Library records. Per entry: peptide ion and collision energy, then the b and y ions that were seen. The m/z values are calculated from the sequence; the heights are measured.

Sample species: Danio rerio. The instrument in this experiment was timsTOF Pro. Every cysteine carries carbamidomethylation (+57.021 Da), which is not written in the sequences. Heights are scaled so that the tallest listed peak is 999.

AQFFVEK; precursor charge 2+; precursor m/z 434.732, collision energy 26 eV
276.155 562 y2
347.171 126 b3
375.224 999 y3
494.240 258 b4
522.292 574 y4
669.361 873 y5
797.419 166 y6

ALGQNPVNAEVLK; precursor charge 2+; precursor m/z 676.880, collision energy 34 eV
242.150 256 b3
260.197 431 y2
359.265 408 y3
370.208 72 b4
484.251 903 b5
488.308 336 y4
559.345 384 y5
581.304 336 b6
673.388 360 y6
680.373 160 b7
772.456 488 y7
794.416 104 b8
865.453 288 b9
869.509 312 y8
983.552 999 y9
994.495 208 b10
1111.611 216 y10
1168.632 272 y11

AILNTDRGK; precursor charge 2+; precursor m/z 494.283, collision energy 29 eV
298.213 48 b3
360.235 229 y3
412.255 22 b4
475.262 121 y4
513.303 7 b5
576.310 426 y5
628.330 7 b6
690.353 963 y6
784.431 6 b7
803.437 999 y7
841.453 7 b8
916.521 29 y8

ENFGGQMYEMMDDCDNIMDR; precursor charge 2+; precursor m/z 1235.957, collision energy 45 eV
290.146 458 y2
391.161 583 b3
421.186 791 y3
534.270 361 y4
633.263 319 b6
648.313 999 y5
763.340 597 y6
764.303 291 b7
927.367 375 b8
1038.398 389 y8
1153.425 125 y9
1284.465 513 y10
1415.506 166 y11

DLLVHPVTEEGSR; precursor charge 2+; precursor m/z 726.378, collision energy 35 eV
229.118 172 b2
262.151 86 y2
319.172 222 y3
342.202 460 b3
441.271 250 b4
448.215 269 y4
577.258 90 y5
578.330 367 b5
675.382 199 b6
678.305 82 y6
777.374 164 y7
874.427 999 y8
875.499 351 b8
1011.485 226 y9
1110.554 199 y10